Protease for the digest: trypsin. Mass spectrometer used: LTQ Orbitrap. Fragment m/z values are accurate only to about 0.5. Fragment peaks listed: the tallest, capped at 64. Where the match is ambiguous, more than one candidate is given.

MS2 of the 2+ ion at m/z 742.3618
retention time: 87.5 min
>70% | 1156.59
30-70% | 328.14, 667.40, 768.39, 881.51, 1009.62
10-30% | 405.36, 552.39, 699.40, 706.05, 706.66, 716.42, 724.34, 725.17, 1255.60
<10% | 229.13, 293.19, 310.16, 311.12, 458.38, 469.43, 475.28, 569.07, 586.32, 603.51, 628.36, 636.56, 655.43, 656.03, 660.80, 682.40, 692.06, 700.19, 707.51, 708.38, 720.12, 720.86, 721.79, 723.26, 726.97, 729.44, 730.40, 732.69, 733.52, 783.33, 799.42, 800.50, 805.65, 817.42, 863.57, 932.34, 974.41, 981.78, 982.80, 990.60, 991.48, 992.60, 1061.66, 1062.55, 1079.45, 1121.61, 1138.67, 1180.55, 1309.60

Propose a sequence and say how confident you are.
NNVFQLTDFTER (confident, 99%)

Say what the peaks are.
405.36: y3; 552.39: y4; 667.40: y5; 768.39: y6; 881.51: y7; 1009.62: y8; 1156.59: y9; 1255.60: y10; 628.36: y10++; 229.13: b2; 328.14: b3; 475.28: b4; 603.51: b5; 716.42: b6; 817.42: b7; 932.34: b8; 1079.45: b9; 1180.55: b10; 1309.60: b11; 863.57: y7-H2O; 991.48: y8-H2O; 1138.67: y9-H2O; 310.16: b3-H2O; 311.12: b3-NH3; 458.38: b4-NH3; 586.32: b5-NH3; 699.40: b6-NH3; 799.42: b7-H2O; 800.50: b7-NH3; 1061.66: b9-H2O; 1062.55: b9-NH3

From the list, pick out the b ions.
b2, b3, b4, b5, b6, b7, b8, b9, b10 and b11.

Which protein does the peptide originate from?
tRNA pseudouridine synthase 4 (PUS4, P48567), residues 318 to 329.